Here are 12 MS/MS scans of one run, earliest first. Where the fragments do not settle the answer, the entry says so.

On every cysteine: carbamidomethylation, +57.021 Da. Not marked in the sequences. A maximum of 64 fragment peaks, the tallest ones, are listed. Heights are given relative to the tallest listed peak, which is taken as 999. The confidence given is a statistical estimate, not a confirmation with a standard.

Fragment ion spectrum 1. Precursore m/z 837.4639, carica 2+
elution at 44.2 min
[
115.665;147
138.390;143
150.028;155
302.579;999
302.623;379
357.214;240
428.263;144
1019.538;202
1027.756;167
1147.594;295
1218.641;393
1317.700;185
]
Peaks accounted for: 1019.54 y11, 1147.59 y13, 1218.64 y14, 1317.70 y15, 357.21 b4
What it could be:
  VSAVVAGAGTGGTITGISR: 60%
Precursor neutral mass: 1672.913 Da

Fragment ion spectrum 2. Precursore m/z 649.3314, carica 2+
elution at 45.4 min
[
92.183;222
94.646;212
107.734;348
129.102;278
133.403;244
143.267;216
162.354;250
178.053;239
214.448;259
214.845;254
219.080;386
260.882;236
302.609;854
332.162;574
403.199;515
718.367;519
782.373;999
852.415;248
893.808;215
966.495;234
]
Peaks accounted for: 782.37 y6, 966.50 y8, 332.16 b3, 403.20 b4, 129.10 y1-H2O
What it could be:
  LAM(+15.99)AIPDM(+15.99)YIK: 90%
Protein match: 1,4-alpha-glucan-branching enzyme (ASPBRDRAFT_165825, A0A1L9UZT2); Precursor neutral mass: 1296.648 Da

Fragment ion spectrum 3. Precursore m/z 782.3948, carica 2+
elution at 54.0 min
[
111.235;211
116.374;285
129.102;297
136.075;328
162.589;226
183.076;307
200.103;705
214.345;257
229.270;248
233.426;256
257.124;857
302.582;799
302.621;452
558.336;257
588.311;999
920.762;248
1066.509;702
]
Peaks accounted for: 588.31 y5, 1066.51 y9, 200.10 b2, 257.12 b3, 129.10 y1-H2O, 183.08 b2-NH3, 136.08 imm. Y
What it could be:
  AQGLQSYEVPTGWK: 90%
Protein match: Phosphoglucomutase (ASPBRDRAFT_26569, A0A1L9UWS2); Precursor neutral mass: 1562.775 Da

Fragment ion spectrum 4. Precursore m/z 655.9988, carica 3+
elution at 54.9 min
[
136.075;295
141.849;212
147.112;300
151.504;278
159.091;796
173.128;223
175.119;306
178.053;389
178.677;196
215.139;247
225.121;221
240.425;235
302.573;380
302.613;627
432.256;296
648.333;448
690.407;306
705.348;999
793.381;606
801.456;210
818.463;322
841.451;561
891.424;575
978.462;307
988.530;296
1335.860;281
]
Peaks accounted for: 175.12 y1, 432.26 y4, 648.33 y6, 705.35 y7, 891.42 y8, 978.46 y9, 841.45 b8, 988.53 b9, 159.09 imm. W
What it could be:
  ALRLESGNFSWGSEGISR: 90%
Protein match: 40S ribosomal protein S8 (ASPBRDRAFT_193785, A0A1L9UTP4); Precursor neutral mass: 1964.975 Da

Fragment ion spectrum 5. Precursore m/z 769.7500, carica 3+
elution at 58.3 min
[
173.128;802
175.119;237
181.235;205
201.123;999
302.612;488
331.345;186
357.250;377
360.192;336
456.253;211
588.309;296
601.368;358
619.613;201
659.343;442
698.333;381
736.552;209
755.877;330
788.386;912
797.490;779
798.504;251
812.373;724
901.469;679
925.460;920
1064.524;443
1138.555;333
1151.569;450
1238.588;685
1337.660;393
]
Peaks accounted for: 175.12 y1, 360.19 y4, 698.33 y8, 812.37 y9, 925.46 y10, 1138.56 y12, 755.88 y15 2+, 601.37 b5, 797.49 b7, 901.47 y18-H2O 2+
What it could be:
  KPYVLPVPFQNVLNGGSHAGGR: 90%
Protein match: Enolase (ASPBRDRAFT_129036, A0A1L9UGE4); Precursor neutral mass: 2306.228 Da
Likely co-fragmented peptide: SIVSSYIEAGEINR (2+), giving 201.12 b2, 588.31 y5, 659.34 y6, 788.39 y7, 1151.57 y10, 1337.66 y12

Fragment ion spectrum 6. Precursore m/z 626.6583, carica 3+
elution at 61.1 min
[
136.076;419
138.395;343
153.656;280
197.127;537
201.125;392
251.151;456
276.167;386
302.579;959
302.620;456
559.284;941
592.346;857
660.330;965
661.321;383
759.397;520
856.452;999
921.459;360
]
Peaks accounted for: 276.17 y2, 559.28 y5, 660.33 y6, 759.40 y7, 856.45 y8, 251.15 b2, 592.35 b5, 921.46 b8, 197.13 internal PV, 201.13 internal VT
What it could be:
  HLLDLVDDTPVTPGETR: 99%
Protein match: Sphingolipid long chain base-responsive protein PIL1 (ASPBRDRAFT_673367, A0A1L9UMG1); Precursor neutral mass: 1876.953 Da

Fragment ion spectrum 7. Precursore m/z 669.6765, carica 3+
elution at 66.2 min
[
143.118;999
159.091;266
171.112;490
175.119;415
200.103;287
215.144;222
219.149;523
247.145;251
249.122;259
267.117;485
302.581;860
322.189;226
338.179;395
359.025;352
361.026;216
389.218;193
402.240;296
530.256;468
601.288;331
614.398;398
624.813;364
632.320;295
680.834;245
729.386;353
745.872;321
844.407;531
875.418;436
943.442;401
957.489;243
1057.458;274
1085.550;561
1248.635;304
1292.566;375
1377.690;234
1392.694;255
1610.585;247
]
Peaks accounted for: 175.12 y1, 530.26 y4, 601.29 y5, 729.39 y6, 844.41 y7, 957.49 y8, 1085.55 y10, 1248.64 y11, 624.81 y11 2+, 1377.69 y12, 745.87 y13 2+, 171.11 b2, 680.83 y12-NH3 2+, 143.12 a2, 200.10 internal AQ, 389.22 internal QFL
What it could be:
  GLAQFLEYGAIDKAPEER: 99%
Protein match: Elongation factor Tu (ASPBRDRAFT_122169, A0A1L9UQ07); Precursor neutral mass: 2006.008 Da

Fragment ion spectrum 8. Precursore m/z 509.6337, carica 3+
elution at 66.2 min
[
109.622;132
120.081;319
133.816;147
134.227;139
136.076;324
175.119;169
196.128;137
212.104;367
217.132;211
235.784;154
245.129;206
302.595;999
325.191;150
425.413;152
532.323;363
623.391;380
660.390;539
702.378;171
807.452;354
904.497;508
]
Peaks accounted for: 175.12 y1, 532.32 y4, 660.39 y5, 807.45 y6, 904.50 y7, 623.39 b6, 212.10 internal PN, 217.13 internal PF-CO, 245.13 internal PF, 120.08 imm. F
What it could be:
  KAVPNIPFQMLLR: 90%
Protein match: Pyruvate carboxylase (ASPBRDRAFT_127560, A0A1L9UI34); Precursor neutral mass: 1525.879 Da

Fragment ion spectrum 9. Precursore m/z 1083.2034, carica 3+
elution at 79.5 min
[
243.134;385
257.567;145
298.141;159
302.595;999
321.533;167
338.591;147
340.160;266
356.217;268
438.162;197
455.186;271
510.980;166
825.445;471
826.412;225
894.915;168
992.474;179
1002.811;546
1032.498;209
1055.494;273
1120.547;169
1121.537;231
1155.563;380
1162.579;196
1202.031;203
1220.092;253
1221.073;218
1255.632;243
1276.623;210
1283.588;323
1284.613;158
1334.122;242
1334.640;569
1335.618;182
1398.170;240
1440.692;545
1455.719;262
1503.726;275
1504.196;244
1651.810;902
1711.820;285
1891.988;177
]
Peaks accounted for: 992.47 y9, 1120.55 y11, 1283.59 y12, 1651.81 y16, 826.41 y16 2+, 1032.50 y19 2+, 1155.56 y21 2+, 1220.09 y22 2+, 1276.62 y23 2+, 1334.12 y24 2+, 1398.17 y25 2+, 1503.73 y27 2+, 1002.81 y27 3+, 1284.61 b24-H2O 2+, 340.16 internal PNQ, 455.19 internal PNQD
What it could be:
  AGLPNQDLEFVQFHPTGIYGAGCLITEGSR: 90%
Protein match: Succinate dehydrogenase [ubiquinone] flavoprotein subunit, mitochondrial (ASPBRDRAFT_71746, A0A1L9UVK9); Precursor neutral mass: 3246.588 Da

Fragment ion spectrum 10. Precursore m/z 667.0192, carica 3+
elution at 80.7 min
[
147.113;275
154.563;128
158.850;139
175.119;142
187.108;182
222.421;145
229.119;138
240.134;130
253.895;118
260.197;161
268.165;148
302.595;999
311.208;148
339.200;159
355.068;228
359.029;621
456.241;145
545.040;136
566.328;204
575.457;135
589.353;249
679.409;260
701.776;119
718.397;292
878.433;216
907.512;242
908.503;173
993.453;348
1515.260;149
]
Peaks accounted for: 147.11 y1, 260.20 y2, 589.35 y5, 718.40 y6, 878.43 y7, 993.45 y8, 240.13 b3, 339.20 b4, 566.33 b7, 679.41 b8, 907.51 b10, 311.21 a4, 268.17 internal PAV
What it could be:
  APAVIGGLLDVDCEESIIK: 99%
Protein match: Clathrin heavy chain (ASPBRDRAFT_75887, A0A1L9UI58); Precursor neutral mass: 1998.036 Da

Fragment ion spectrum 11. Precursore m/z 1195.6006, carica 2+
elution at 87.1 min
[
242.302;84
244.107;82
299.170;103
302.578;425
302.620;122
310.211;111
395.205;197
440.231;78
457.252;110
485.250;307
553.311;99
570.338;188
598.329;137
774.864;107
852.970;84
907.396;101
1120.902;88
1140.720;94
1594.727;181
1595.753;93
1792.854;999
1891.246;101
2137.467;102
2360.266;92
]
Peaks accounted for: 395.21 y3, 907.40 y7, 1594.73 y14, 1792.85 y16, 485.25 b5, 598.33 b6, 457.25 a5, 570.34 a6, 244.11 internal WG
What it could be:
  GALWGIPTPAFSTALSFYDGYR: 60%
Precursor neutral mass: 2389.187 Da

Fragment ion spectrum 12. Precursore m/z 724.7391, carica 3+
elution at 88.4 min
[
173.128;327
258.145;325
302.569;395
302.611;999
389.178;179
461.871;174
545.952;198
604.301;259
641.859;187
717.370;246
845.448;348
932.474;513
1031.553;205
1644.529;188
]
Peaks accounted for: 604.30 y6, 845.45 y9, 932.47 y10, 1031.55 y11, 258.15 b3, 173.13 a2
What it could be:
  SLGLPYQVVAIVSGALNNAASK: 60%
Precursor neutral mass: 2171.195 Da

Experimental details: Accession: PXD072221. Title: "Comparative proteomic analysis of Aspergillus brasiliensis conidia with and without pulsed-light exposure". The sample was prepared from Aspergillus brasiliensis CBS 101740. Proteolysis: trypsin. Instrument | Q Exactive HF.